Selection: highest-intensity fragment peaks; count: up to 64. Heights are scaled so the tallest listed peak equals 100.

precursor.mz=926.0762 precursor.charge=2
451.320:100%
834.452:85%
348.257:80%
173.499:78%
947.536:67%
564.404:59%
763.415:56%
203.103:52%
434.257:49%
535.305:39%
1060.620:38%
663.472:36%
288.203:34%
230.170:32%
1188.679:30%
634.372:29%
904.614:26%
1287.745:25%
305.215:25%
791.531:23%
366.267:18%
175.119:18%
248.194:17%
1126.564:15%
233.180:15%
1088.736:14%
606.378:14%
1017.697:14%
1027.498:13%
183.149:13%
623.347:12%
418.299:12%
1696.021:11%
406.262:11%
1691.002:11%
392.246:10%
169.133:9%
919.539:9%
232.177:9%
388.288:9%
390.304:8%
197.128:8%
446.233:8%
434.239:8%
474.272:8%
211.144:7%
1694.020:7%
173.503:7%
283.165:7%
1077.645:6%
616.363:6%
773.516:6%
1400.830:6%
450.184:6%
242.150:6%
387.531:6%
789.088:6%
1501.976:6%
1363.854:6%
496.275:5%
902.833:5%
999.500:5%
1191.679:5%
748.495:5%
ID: (+304.21)-ETVEALLQVLK(+304.21)
Confidence: high, 99%
Modified residues: a TMTpro tag on the N-terminus and a TMTpro tag on K11
Mass error: +0.2 ppm
Bond coverage: 10 of 10
Order not shown by the fragments: none
Fragment ions:
451.320:100% "y1+"
834.452:85% "b5+"
348.257:80% "unknown"
173.499:78% "unknown"
947.536:67% "b6+"
564.404:59% "y2+"
763.415:56% "b4+"
203.103:52% "unknown"
434.257:49% "b1+"
535.305:39% "b2+"
1060.620:38% "b7+"
663.472:36% "y3+"
288.203:34% "unknown"
230.170:32% "unknown"
1188.679:30% "b8+"
634.372:29% "b3+"
904.614:26% "y5+"
1287.745:25% "b9+"
305.215:25% "tag ion"
791.531:23% "y4+"
366.267:18% "unknown"
175.119:18% "unknown"
248.194:17% "unknown"
1126.564:15% "unknown"
233.180:15% "unknown"
1088.736:14% "y7+"
606.378:14% "a3+"
1017.697:14% "y6+"
1027.498:13% "unknown"
183.149:13% "unknown"
623.347:12% "unknown"
418.299:12% "unknown"
1696.021:11% "unknown"
406.262:11% "a1+"
1691.002:11% "unknown"
392.246:10% "unknown"
169.133:9% "unknown"
919.539:9% "a6+"
232.177:9% "unknown"
388.288:9% "unknown"
390.304:8% "unknown"
197.128:8% "unknown"
446.233:8% "unknown"
434.239:8% "unknown"
474.272:8% "unknown"
211.144:7% "unknown"
1694.020:7% "unknown"
173.503:7% "unknown"
283.165:7% "unknown"
1077.645:6% "unknown"
616.363:6% "b3-H2O+"
773.516:6% "y4-H2O+"
1400.830:6% "b10+"
450.184:6% "unknown"
242.150:6% "LQ internal"
387.531:6% "unknown"
789.088:6% "unknown"
1501.976:6% "unknown"
1363.854:6% "unknown"
496.275:5% "unknown"
902.833:5% "unknown"
999.500:5% "unknown"
1191.679:5% "unknown"
748.495:5% "unknown"

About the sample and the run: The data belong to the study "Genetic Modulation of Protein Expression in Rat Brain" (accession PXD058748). The origin of the sample is Rattus norvegicus. The sample: material: whole brain. Proteolysis: trypsin. MS2 spectra: HCD, acquired on Orbitrap Fusion.